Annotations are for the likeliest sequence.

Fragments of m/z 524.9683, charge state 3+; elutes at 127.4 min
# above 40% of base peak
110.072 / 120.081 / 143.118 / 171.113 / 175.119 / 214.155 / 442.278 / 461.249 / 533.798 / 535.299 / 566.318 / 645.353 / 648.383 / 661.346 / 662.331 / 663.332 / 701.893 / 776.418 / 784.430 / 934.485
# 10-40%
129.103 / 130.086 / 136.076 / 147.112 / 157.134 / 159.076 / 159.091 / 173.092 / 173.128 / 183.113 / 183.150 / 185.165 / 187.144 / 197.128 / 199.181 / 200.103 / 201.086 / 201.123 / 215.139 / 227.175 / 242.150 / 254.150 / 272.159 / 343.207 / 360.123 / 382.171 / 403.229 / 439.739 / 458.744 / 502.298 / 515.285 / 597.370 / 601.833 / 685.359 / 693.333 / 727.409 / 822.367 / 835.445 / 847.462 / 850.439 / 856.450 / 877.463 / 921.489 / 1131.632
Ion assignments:
175.119  y(1)+
343.207  y(3)+
442.278  y(4)+
685.359  y(6)+
784.430  y(7)+
921.489  y(8)+
461.249  y(8)++
601.833  y(11)++
645.353  y(12)++
701.893  y(13)++
171.113  b(2)+
566.318  b(11)++
143.118  a(2)+
254.150  int(ISA-H2O)
272.159  int(ISA)
110.072  imm H
Proposed peptides:
* AVISAPLHVQDVPAR (0.99)
PTMs: none | Molecular formula: C70H117N21O20 | Explained intensity: 37% | Cleavages seen: 9 of 14 | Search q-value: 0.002 | Observed mass: 1571.883 Da | Order taken from the database: A1-V2, A5-L7, Q10-D11, P13-A14

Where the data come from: The sample was digested using trypsin. How were the spectra acquired? On Q Exactive, using HCD.